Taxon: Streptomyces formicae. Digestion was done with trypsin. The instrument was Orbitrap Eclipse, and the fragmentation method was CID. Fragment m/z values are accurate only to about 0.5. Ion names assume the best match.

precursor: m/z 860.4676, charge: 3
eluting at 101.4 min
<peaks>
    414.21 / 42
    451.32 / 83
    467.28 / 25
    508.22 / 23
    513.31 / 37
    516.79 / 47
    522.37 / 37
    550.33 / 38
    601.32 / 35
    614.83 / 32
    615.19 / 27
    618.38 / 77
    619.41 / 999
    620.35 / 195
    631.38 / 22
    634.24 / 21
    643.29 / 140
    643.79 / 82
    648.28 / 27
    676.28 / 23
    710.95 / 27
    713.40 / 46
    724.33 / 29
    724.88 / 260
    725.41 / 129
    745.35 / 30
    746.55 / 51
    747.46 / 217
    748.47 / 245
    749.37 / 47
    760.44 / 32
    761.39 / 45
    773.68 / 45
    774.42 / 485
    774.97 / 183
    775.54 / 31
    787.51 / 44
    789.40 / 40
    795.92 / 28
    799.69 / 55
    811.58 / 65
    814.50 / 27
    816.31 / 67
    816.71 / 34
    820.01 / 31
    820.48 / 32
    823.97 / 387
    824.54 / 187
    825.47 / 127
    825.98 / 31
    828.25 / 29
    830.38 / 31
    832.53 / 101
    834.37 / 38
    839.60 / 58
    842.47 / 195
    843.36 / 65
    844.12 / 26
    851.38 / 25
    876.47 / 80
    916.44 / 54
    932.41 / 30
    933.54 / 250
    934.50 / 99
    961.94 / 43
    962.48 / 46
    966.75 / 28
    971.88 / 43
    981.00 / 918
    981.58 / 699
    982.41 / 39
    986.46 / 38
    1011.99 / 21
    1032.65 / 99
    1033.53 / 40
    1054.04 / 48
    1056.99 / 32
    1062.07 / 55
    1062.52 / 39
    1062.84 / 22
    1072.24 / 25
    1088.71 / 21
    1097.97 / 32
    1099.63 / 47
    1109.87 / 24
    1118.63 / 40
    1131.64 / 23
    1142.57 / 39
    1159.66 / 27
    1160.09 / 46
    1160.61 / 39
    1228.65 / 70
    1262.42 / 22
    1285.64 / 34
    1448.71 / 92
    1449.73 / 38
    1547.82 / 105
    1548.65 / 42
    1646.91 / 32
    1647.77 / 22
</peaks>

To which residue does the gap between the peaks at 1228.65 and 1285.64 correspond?
Observed difference: 56.99. Matching residue: glycine (G). Residue mass: 57.02.

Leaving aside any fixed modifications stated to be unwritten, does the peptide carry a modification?
Yes, it has a TMTpro tag on the N-terminus and a TMTpro tag on K17.

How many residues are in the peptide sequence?
Residue count: 17.

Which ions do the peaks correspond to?
m/z 619.41: y(3)
m/z 981.00: b(14)++
m/z 774.42: b(10)++
m/z 823.97: b(11)++
m/z 724.88: b(9)++
m/z 933.54: y(6)
m/z 748.47: y(4)
m/z 620.35: y(3) isotope
m/z 643.29: b(8)++
m/z 1547.82: b(10)
m/z 934.50: y(6) isotope
m/z 1032.65: y(7)
m/z 1448.71: b(9)
m/z 451.32: y(1)
m/z 876.47: y(5)
m/z 1228.65: b(7)
m/z 839.60: b(4)
m/z 749.37: y(4) isotope
m/z 1099.63: b(6)
m/z 1548.65: b(10) isotope
m/z 1033.53: y(7) isotope
m/z 1449.73: b(9) isotope
m/z 986.46: b(5)
m/z 522.37: y(2)
m/z 1285.64: b(8)
m/z 1646.91: b(11)
m/z 1131.64: y(8)
m/z 1647.77: b(11) isotope

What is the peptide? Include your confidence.
[TMTpro]-EIYEFLEGYVVGQEPAK[TMTpro]
Confidence: confident, 99%

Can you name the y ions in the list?
y1, y2, y3, y4, y5, y6, y7 and y8.